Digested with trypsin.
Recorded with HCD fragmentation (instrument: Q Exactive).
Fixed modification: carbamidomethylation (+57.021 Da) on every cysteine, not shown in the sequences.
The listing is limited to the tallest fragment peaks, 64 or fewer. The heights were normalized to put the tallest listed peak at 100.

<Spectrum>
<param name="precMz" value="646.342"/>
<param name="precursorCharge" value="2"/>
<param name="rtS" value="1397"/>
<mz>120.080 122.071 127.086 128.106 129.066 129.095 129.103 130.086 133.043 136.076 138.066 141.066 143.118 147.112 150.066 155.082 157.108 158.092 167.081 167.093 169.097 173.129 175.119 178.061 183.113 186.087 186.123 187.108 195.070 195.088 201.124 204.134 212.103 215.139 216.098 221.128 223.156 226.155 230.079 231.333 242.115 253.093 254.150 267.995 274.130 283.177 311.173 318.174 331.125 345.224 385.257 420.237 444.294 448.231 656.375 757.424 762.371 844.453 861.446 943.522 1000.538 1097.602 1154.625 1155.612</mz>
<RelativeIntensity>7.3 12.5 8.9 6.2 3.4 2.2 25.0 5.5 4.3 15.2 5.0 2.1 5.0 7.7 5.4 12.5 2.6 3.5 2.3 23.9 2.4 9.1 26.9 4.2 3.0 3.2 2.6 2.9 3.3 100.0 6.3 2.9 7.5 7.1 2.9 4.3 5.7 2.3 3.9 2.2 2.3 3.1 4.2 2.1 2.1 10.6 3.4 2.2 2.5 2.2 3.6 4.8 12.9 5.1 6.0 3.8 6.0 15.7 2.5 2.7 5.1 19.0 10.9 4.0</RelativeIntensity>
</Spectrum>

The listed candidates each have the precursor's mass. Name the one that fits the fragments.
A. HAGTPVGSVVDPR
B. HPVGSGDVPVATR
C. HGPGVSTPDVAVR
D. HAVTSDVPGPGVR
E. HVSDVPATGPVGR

The answer is C. Matched b and y ions by option: 2 for A, 3 for B, 12 for C, 2 for D and 2 for E.

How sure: 0.99
Peaks accounted for: b2+ at 195.088 | y1+ at 175.119 | a2+ at 167.093 | y11+ at 1097.602 | y8+ at 844.453 | y4+ at 444.294 | int GP at 155.082 | y12+ at 1154.625 | int GP-CO at 127.086 | int GPG at 212.103 | y6+ at 656.375 | b5+ at 448.231 | y10+ at 1000.538 | a5+ at 420.237 | int PGV at 254.150 | y7+ at 757.424 | y1-NH3+ at 158.092 | int GPGV at 311.173 | int VS at 187.108 | y9+ at 943.522 | y1-H2O+ at 157.108 | int VS-H2O at 169.097 | y3+ at 345.224 | b3-H2O+ at 274.130